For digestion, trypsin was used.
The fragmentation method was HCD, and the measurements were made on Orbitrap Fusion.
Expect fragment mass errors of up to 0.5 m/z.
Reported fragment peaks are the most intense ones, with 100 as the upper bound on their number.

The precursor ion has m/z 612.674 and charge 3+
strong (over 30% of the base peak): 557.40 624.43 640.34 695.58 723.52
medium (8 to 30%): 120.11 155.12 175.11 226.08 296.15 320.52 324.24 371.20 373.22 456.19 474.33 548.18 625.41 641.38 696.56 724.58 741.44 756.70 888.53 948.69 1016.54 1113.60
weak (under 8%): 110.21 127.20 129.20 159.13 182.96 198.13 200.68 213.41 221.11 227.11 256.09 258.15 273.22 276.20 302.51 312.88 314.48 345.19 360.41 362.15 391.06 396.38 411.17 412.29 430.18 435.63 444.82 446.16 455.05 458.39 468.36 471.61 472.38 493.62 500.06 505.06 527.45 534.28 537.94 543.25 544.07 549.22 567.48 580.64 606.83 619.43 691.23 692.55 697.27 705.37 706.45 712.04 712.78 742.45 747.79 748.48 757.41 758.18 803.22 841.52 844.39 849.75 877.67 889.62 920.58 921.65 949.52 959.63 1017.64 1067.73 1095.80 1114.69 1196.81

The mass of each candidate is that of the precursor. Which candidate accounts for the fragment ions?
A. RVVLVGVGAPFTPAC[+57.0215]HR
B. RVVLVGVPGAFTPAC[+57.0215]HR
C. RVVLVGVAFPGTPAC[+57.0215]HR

B.

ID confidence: confident, 99%
Ion assignments: 110.21 [immonium H] | 120.11 [immonium F] | 129.20 [a1] | 175.11 [y1] | 320.52 [y8+++ or y5++] | 371.20 [y6++] | 468.36 [b4] | 543.25 [y4] | 548.18 [b11++ or y10-H2O++] | 557.40 [y10++] | 567.48 [b5] | 624.43 [b6] | 625.41 [b6 isotope] | 640.34 [y5] | 641.38 [y5 isotope] | 695.58 [a7] | 723.52 [b7] | 724.58 [b7 isotope] | 741.44 [y6] | 742.45 [y6 isotope] | 877.67 [b9] | 888.53 [y7] | 889.62 [y7 isotope] | 948.69 [b10] | 949.52 [b10 isotope] | 1016.54 [y9] | 1017.64 [y9 isotope] | 1095.80 [b11] | 1113.60 [y10] | 1114.69 [y10 isotope] | 1196.81 [b12]